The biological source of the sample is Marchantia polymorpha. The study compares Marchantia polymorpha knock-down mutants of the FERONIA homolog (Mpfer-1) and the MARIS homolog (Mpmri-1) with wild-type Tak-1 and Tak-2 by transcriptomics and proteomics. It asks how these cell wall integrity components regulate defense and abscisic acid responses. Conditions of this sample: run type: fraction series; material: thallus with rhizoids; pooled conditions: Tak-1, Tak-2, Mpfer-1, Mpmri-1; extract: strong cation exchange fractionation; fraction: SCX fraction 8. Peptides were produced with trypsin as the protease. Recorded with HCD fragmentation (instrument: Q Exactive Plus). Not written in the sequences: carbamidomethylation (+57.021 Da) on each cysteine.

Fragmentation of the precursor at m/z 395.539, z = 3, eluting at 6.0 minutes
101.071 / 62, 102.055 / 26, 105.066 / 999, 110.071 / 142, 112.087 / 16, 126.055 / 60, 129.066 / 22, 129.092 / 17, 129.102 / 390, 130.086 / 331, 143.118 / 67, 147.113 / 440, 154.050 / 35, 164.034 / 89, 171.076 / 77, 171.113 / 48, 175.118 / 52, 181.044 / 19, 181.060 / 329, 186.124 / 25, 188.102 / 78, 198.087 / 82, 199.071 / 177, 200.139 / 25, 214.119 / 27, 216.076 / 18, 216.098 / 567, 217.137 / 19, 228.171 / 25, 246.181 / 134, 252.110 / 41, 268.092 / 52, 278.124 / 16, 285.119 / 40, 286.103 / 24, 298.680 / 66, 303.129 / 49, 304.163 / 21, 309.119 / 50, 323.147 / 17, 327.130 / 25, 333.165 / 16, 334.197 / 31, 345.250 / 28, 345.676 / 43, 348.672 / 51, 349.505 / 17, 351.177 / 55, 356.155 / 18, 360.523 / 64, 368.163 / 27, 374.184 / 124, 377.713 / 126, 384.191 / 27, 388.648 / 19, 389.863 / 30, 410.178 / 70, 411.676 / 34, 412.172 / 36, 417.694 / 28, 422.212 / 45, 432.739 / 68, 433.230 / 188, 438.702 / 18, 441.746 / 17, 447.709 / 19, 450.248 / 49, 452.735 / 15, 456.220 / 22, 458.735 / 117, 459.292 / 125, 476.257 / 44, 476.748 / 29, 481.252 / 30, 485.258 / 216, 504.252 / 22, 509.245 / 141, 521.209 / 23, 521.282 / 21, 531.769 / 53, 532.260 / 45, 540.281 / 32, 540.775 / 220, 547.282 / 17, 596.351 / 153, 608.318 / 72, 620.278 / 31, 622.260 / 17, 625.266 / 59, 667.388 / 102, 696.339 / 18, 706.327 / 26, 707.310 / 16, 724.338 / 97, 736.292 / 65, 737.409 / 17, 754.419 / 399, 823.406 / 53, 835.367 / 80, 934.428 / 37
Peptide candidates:
1. SQSQSAHNVVK (firm, 99%)
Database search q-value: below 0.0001 | Residues the ladder does not order: S1-Q2
Annotated peaks: 101.071 = immonium Q, 110.071 = immonium H, 129.102 = y1-18, 130.086 = y1-17, 147.113 = y1, 186.124 = internal NV-28, 188.102 = a2, 198.087 = b2-18, 199.071 = b2-17, 214.119 = internal NV, 216.098 = b2, 228.171 = y2-18, 246.181 = y2, 252.110 = internal HN, 285.119 = b3-18, 286.103 = b3-17, 298.680 = y5^2, 303.129 = b3, 323.147 = internal AHN, 334.197 = y6^2, 345.250 = y3, 351.177 = internal HNV, 377.713 = y7^2, 389.863 = precursor-17^3, 410.178 = internal SAHN, 411.676 = b8-18^2, 412.172 = b8-17^2, 422.212 = internal AHNV, 432.739 = y8-18^2, 433.230 = y8-17^2, 441.746 = y8^2, 450.248 = internal HNVV, 459.292 = y4, 476.257 = y9-18^2, 476.748 = y9-17^2, 485.258 = y9^2, 540.281 = y10-18^2, 540.775 = y10-17^2, 596.351 = y5, 667.388 = y6, 754.419 = y7